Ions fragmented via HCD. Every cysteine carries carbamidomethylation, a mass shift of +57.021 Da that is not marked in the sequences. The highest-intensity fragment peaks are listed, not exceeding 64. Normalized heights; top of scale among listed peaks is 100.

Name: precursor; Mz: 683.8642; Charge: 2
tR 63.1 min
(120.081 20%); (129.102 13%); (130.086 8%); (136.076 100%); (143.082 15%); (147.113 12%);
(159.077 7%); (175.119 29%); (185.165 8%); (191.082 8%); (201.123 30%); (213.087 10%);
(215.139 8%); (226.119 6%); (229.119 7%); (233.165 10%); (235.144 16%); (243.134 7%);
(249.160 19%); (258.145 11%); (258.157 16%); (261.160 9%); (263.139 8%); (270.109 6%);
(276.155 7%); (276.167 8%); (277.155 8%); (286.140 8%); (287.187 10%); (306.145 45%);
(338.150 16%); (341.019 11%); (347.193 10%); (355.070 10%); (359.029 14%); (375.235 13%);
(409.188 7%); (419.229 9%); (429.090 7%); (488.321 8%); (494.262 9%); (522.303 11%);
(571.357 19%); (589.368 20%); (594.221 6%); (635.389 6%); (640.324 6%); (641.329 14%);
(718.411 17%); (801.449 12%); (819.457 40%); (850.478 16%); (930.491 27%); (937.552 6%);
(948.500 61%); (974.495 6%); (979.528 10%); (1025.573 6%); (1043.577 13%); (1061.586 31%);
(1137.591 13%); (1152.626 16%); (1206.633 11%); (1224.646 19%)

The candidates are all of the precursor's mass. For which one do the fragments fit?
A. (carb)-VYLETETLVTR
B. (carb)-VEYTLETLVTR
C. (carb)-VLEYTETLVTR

A. Matched b and y ions by option: 13 for A, 8 for B and 9 for C.

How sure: very strong
Peak annotations:
175.119 → y1
276.167 → y2
375.235 → y3
488.321 → y4
589.368 → y5
718.411 → y6
819.457 → y7
948.500 → y8
1061.586 → y9
1224.646 → y10
143.082 → b1
306.145 → b2
419.229 → b3
258.157 → y2-H2O
571.357 → y5-H2O
801.449 → y7-H2O
930.491 → y8-H2O
1043.577 → y9-H2O
1206.633 → y10-H2O
201.123 → int(VT)
215.139 → int(TL)
243.134 → int(LE)
249.160 → int(YL-CO)
277.155 → int(YL)
136.076 → immonium Y